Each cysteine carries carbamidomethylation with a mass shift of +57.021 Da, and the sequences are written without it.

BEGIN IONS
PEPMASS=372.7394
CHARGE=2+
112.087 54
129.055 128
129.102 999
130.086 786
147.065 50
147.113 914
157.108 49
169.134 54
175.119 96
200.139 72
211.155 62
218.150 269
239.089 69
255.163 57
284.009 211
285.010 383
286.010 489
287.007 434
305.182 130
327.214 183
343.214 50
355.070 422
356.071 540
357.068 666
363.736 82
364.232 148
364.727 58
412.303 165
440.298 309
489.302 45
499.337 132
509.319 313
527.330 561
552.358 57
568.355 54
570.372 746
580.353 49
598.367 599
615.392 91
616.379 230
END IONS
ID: RVAISAK (0.99)
Mods: none | Elemental formula: C32H61N11O9 | Precursor mass error: -1.5 ppm | Intensity explained: 60% | Backbone bonds with an ion: 5 of 6 | Residues whose order the peaks leave open: R1-V2
Peak identities: [(147.113, "y1"), (218.150, "y2"), (305.182, "y3"), (489.302, "y5"), (327.214, "b3"), (440.298, "b4"), (527.330, "b5"), (598.367, "b6"), (129.102, "y1-H2O"), (130.086, "y1-NH3"), (200.139, "y2-H2O"), (509.319, "b5-H2O"), (255.163, "b5-H2O²⁺"), (580.353, "b6-H2O"), (412.303, "a4"), (499.337, "a5"), (570.372, "a6"), (363.736, "precursor-H2O²⁺"), (112.087, "imm R-NH3")]

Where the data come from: Species in the dataset: Homo sapiens and Burkholderia thailandensis. Sample details: extract: total lysate (input); fraction: gel band 9. Proteins were subjected to digestion with trypsin. Which instrument? Q Exactive.